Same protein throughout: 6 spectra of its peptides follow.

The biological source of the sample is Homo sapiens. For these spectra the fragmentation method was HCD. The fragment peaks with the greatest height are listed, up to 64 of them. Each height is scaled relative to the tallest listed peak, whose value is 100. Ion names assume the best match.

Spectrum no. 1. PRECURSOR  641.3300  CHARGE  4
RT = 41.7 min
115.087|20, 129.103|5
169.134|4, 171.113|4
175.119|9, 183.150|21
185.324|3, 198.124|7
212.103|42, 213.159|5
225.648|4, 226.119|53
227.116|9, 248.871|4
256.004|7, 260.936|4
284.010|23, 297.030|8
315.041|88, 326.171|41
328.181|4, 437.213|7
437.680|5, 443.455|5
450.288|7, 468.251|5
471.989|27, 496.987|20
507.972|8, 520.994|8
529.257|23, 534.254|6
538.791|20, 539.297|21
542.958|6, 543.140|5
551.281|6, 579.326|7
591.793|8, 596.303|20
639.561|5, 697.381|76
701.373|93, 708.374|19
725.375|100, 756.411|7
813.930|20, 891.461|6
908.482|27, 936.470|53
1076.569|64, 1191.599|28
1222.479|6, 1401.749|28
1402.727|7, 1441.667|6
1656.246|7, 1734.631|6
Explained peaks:
* 175.119 = y1+
* 198.124 = internal PQ-CO
* 212.103 = internal PN
* 225.648 = y3++
* 226.119 = internal PQ
* 227.116 = b2-NH3+
* 326.171 = internal PID
* 437.213 = internal PNPQ
* 450.288 = y3+
* 529.257 = b5+
* 534.254 = internal EEFK
* 538.791 = y9++
* 539.297 = y9++ isotope
* 542.958 = y14+++
* 551.281 = internal PQPID
* 579.326 = y4+
* 596.303 = y10++
* 697.381 = a7+
* 701.373 = y12++
* 708.374 = y5+
* 725.375 = b7+
* 756.411 = y13-H2O++
* 813.930 = y14++
* 891.461 = y7-NH3+
* 908.482 = y7+
* 936.470 = b9+
* 1076.569 = y9+
* 1191.599 = y10+
* 1401.749 = y12+
ID: SRPMGPVPNPQPIDPASLEEFKR
Conf.: probable

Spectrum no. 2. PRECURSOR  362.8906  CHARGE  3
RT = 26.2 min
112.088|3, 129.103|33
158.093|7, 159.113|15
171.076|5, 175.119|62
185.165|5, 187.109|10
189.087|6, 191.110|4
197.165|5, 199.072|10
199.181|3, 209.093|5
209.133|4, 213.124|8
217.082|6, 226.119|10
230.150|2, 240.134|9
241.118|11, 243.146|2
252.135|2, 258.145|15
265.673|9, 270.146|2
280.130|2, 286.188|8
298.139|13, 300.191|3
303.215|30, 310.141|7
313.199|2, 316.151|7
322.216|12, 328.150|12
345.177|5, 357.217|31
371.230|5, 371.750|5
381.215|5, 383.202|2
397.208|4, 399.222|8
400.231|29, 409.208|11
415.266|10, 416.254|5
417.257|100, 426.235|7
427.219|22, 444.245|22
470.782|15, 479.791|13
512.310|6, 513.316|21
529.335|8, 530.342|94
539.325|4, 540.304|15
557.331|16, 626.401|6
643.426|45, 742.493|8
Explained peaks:
* 112.088 = imm R-NH3
* 158.093 = y1-NH3+
* 159.113 = internal SV-CO
* 175.119 = y1+
* 187.109 = internal SV
* 189.087 = internal ES-CO
* 199.072 = internal ES-H2O
* 209.133 = y3++
* 217.082 = internal ES
* 230.150 = a2+
* 240.134 = b2-H2O+
* 241.118 = b2-NH3+
* 243.146 = internal NK
* 258.145 = b2+
* 265.673 = y4++
* 286.188 = y2-NH3+
* 298.139 = internal ESV-H2O
* 300.191 = internal SVL
* 303.215 = y2+
* 316.151 = internal ESV
* 322.216 = y5++
* 328.150 = b3-NH3+
* 345.177 = b3+
* 357.217 = precursor-NH3+++
* 371.750 = y6++
* 400.231 = y3-NH3+
* 415.266 = y7++
* 416.254 = a4+
* 417.257 = y3+
* 426.235 = b4-H2O+
* 427.219 = b4-NH3+
* 444.245 = b4+
* 470.782 = y8-H2O++
* 479.791 = y8++
* 513.316 = y4-NH3+
* 529.335 = a5+
* 530.342 = y4+
* 539.325 = b5-H2O+
* 540.304 = b5-NH3+
* 557.331 = b5+
* 626.401 = y5-NH3+
* 643.426 = y5+
* 742.493 = y6+
ID: KESVLLNKR
Conf.: probable

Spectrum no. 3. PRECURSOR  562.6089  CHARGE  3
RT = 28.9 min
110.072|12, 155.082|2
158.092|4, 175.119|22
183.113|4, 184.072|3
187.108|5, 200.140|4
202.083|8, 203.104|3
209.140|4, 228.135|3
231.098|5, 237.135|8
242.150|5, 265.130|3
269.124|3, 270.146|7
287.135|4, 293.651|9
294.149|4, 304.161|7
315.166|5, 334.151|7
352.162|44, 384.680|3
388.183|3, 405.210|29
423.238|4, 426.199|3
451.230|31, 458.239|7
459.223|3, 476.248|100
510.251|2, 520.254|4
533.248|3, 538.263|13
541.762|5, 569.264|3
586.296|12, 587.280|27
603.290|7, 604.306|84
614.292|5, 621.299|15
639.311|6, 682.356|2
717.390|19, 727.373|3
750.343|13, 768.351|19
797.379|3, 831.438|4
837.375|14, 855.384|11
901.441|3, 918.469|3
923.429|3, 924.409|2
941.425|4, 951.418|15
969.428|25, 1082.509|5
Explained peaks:
* 110.072 = imm H
* 158.092 = y1-NH3+
* 175.119 = y1+
* 184.072 = internal SN-H2O
* 187.108 = a2+
* 200.140 = internal NL-CO
* 202.083 = internal SN
* 203.104 = internal TE-CO
* 209.140 = internal VH-CO
* 228.135 = internal NL
* 231.098 = internal TE
* 237.135 = internal VH
* 242.150 = internal LQ
* 287.135 = y2-NH3+
* 293.651 = y5-H2O++
* 304.161 = y2+
* 315.166 = internal SNL
* 334.151 = b3-H2O+
* 352.162 = b3+
* 384.680 = b7++
* 388.183 = y3-NH3+
* 405.210 = y3+
* 423.238 = a4+
* 451.230 = b4+
* 458.239 = y4-H2O+
* 459.223 = y4-NH3+
* 476.248 = y4+
* 520.254 = b5-H2O+
* 533.248 = b10-NH3++
* 538.263 = b5+
* 541.762 = b10++
* 586.296 = y5-H2O+
* 587.280 = y5-NH3+
* 604.306 = y5+
* 621.299 = b6-H2O+
* 639.311 = b6+
* 717.390 = y6+
* 750.343 = b7-H2O+
* 768.351 = b7+
* 831.438 = y7+
* 837.375 = b8-H2O+
* 855.384 = b8+
* 901.441 = y8-NH3+
* 918.469 = y8+
* 951.418 = b9-H2O+
* 969.428 = b9+
* 1082.509 = b10+
ID: N(deam)VHVSTESNLQATER
Conf.: confident

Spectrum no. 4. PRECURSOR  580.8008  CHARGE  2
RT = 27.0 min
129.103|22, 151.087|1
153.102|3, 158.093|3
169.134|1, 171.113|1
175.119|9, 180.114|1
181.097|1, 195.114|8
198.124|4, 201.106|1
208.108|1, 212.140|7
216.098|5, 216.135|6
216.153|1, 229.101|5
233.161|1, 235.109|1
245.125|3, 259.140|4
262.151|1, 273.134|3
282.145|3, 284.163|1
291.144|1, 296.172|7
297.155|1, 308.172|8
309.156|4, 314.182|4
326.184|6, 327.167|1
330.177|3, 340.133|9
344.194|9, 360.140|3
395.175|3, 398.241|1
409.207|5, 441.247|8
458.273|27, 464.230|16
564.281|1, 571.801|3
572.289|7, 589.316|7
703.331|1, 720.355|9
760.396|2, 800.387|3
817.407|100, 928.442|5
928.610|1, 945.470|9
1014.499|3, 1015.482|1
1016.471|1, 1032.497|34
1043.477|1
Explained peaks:
* 158.093 = y1-NH3+
* 175.119 = y1+
* 198.124 = b2-H2O+
* 201.106 = internal PM-CO
* 216.098 = internal SQ
* 216.135 = b2+
* 229.101 = internal PM
* 245.125 = y2-NH3+
* 262.151 = y2+
* 284.163 = internal PVS
* 326.184 = b3-H2O+
* 327.167 = b3-NH3+
* 344.194 = b3+
* 360.140 = internal PMM
* 409.207 = y7++
* 441.247 = b4+
* 458.273 = y4+
* 464.230 = y8-H2O++
* 571.801 = precursor-H2O++
* 572.289 = b5+
* 589.316 = y5+
* 703.331 = b6+
* 720.355 = y6+
* 800.387 = b7+
* 817.407 = y7+
* 928.442 = y8-NH3+
* 945.470 = y8+
* 1014.499 = y9-H2O+
* 1015.482 = y9-NH3+
* 1032.497 = y9+
ID: KSQPMMPVSR
Conf.: confident

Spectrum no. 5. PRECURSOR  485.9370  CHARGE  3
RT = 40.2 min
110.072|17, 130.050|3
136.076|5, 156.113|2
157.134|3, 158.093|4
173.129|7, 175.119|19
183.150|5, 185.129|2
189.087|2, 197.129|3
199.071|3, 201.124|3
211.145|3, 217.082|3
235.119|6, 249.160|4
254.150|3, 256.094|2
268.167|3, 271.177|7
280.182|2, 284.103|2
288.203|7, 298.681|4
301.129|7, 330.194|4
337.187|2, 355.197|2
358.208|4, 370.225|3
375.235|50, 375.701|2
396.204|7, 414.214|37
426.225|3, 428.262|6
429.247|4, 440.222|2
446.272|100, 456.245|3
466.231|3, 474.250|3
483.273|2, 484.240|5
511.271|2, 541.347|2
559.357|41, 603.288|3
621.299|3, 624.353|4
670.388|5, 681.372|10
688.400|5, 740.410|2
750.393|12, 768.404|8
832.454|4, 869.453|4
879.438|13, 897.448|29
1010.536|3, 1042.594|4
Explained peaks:
* 110.072 = imm H
* 136.076 = imm Y
* 157.134 = internal LA-CO
* 158.093 = y1-NH3+
* 173.129 = internal SI-CO
* 175.119 = y1+
* 183.150 = internal PL-CO
* 185.129 = internal LA
* 189.087 = internal SE-CO
* 199.071 = internal SE-H2O
* 201.124 = internal SI
* 211.145 = internal PL
* 217.082 = internal SE
* 235.119 = internal HP
* 249.160 = a2+
* 268.167 = internal PLG
* 271.177 = y2-NH3+
* 280.182 = y5++
* 288.203 = y2+
* 301.129 = internal YH
* 355.197 = internal PLGS
* 358.208 = y3-NH3+
* 375.235 = y3+
* 375.701 = b7-H2O++
* 396.204 = b3-H2O+
* 414.214 = b3+
* 428.262 = y4-H2O+
* 429.247 = y4-NH3+
* 440.222 = b8-H2O++
* 446.272 = y4+
* 483.273 = a4+
* 484.240 = internal PLGSE
* 511.271 = b4+
* 541.347 = y5-H2O+
* 559.357 = y5+
* 624.353 = b5+
* 670.388 = y6-H2O+
* 681.372 = b6+
* 688.400 = y6+
* 740.410 = a7+
* 750.393 = b7-H2O+
* 768.404 = b7+
* 832.454 = y8+
* 869.453 = a8+
* 879.438 = b8-H2O+
* 897.448 = b8+
* 1010.536 = b9+
* 1042.594 = y10+
ID: LYHPLGSELASIR
Conf.: confident

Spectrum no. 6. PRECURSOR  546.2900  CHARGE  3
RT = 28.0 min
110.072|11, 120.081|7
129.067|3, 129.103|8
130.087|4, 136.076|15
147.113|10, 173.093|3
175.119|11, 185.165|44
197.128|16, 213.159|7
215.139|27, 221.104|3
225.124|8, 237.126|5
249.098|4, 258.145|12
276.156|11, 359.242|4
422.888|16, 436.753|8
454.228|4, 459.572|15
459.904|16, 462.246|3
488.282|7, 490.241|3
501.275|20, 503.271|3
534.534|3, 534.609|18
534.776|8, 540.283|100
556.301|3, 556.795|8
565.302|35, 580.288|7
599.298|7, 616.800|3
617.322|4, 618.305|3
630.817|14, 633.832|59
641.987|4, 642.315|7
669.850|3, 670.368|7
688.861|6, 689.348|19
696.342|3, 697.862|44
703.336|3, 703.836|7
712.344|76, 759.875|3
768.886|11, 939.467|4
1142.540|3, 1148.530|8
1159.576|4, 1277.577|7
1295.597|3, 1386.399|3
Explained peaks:
* 110.072 = imm H
* 129.067 = y1-H2O+
* 215.139 = a2+
* 225.124 = b2-H2O+
* 258.145 = internal KE
* 422.888 = y10+++
* 436.753 = y7++
* 490.241 = b4-H2O+
* 501.275 = y8++
* 503.271 = y12+++
* 540.283 = precursor-H2O+++
* 556.301 = y9-H2O++
* 556.795 = y9-NH3++
* 565.302 = y9++
* 617.322 = b10++
* 618.305 = b5-H2O+
* 633.832 = y10++
* 688.861 = y11-H2O++
* 689.348 = y11-NH3++
* 697.862 = y11++
ID: ELQHQERQLAKEQ
Conf.: probable

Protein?
Plasmalemma vesicle-associated protein (PLVAP, Q9BX97).

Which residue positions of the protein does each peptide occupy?
NVHVSTESNLQATER (51-65), KESVLLNKR (183-191), ELQHQERQLAKEQ (205-217), LYHPLGSELASIR (257-269), KSQPMMPVSR (393-402), SRPMGPVPNPQPIDPASLEEFKR (401-423).

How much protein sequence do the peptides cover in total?
Of 442 residues, they cover 81 (18%).